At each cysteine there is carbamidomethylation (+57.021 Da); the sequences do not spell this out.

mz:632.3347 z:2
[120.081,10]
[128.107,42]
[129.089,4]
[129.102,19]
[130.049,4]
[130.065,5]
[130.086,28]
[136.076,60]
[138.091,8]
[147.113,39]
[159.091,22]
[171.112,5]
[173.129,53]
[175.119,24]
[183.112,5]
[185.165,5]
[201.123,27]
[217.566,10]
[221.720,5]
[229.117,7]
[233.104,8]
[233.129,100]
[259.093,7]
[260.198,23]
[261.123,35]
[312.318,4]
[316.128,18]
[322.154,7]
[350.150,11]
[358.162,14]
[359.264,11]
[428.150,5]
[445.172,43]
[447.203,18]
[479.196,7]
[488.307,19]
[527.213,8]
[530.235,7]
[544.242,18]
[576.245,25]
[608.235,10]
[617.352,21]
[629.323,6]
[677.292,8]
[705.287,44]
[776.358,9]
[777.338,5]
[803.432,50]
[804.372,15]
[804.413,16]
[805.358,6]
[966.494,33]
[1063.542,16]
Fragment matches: [(147.113, "y1 +K"), (260.198, "y2 +I"), (359.264, "y3 +V"), (488.307, "y4 +E"), (617.352, "y5 +E"), (803.432, "y6 +W"), (966.494, "y7 +Y"), (1063.542, "y8 +P"), (201.123, "b2 +VT"), (776.358, "b6"), (129.102, "y1-H2O"), (130.086, "y1-NH3"), (183.112, "b2-H2O"), (173.129, "a2"), (229.117, "internal-EV"), (233.129, "internal-PY-CO"), (259.093, "internal-EE"), (261.123, "internal-PY"), (316.128, "internal-WE"), (322.154, "internal-YW-CO"), (350.150, "internal-YW"), (358.162, "internal-EEV"), (445.172, "internal-WEE"), (447.203, "internal-PYW"), (479.196, "internal-YWE"), (544.242, "internal-WEEV"), (576.245, "internal-PYWE"), (608.235, "internal-YWEE"), (705.287, "internal-PYWEE"), (136.076, "imm Y"), (159.091, "imm W")]
Possible identities:
* VTPYWEEVIK | near certain, 99%
PTMs: none; Elemental formula: C61H90N12O17; Precursor mass error: +0.1 ppm; Matched intensity: 79%; Cleavages seen: 8 of 9; Protein: 2,3-bisphosphoglycerate-dependent phosphoglycerate mutase (gpmA, B4EST0); Protein positions: 161-170; Taxon: Proteus mirabilis; Measured neutral mass: 1262.655 Da

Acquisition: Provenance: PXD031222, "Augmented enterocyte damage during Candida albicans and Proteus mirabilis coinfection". Organisms in this study: Candida albicans and Proteus mirabilis HI4320. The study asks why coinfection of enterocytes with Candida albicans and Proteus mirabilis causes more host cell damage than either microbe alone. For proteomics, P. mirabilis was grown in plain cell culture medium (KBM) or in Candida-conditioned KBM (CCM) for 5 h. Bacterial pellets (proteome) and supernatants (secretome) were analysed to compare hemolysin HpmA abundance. Experimental condition: strain: HI4320; medium: KBM cell culture medium; treatment: none (unconditioned medium); time: 5 h. Cleaved with trypsin. Acquisition instrument: Q Exactive HF.